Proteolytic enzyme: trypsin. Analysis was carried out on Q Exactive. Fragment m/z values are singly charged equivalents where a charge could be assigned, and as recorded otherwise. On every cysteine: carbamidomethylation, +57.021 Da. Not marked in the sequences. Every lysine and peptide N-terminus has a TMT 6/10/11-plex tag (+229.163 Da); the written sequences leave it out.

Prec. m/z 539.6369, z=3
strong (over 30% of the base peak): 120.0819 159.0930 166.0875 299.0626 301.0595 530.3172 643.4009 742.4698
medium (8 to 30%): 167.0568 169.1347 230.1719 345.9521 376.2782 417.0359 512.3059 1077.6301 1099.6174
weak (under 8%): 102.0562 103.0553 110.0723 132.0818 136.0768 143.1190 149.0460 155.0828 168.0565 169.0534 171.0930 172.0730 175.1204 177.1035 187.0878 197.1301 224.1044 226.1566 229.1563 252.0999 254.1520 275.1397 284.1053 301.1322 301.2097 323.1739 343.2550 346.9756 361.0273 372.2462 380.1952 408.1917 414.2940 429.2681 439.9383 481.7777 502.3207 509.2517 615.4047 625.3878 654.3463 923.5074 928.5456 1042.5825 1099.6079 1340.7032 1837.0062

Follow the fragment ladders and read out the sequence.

The neutral mass calculated from the precursor m/z 539.6369 and charge 3+ is 1615.889 Da.

b-ion ladder, read starting at the N-terminus, from a single proton (1.007):
b1 301.2097: +300.2024 = A with the terminal +229.16
b2 372.2462: +71.0365 = A
b3 429.2681: +57.0219 = G
b4 530.3172: +101.0491 = T
b5 643.4009: +113.0837 = L/I
b6 742.4698: +99.0689 = V
b7 928.5456: +186.0758 = W
b8 1042.5825: +114.0369 = N
b9 1099.6079: +57.0254 = G
Last b -> MH+ - H2O (whole peptide): 499.28 = residues left unassigned

These singly charged ions give only part of the sequence: AAGTLVWNG[gap 499.28]. L is written for L/I.

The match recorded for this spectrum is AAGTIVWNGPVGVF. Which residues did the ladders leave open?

PVGVF accounts for the 499.28 gap (calc. 499.279).
Its calculated mass is 1615.893 Da, and the precursor gives 1615.889.

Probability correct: 0.99
Peak assignments: immonium F = 120.0819; internal GP = 155.0828; immonium W = 159.0930; y1 = 166.0875; internal PV-CO = 169.1347; internal NG = 172.0730; internal PV = 197.1301; cleaved tag = 230.1719; internal GPV = 254.1520; internal WN = 301.1322; b1 = 301.2097; b2 = 372.2462; b3 = 429.2681; a4 = 502.3207; b4-H2O = 512.3059; b4 = 530.3172; a5 = 615.4047; b5-H2O = 625.3878; b5 = 643.4009; b6 = 742.4698; b7 = 928.5456; b8 = 1042.5825; b9 = 1099.6079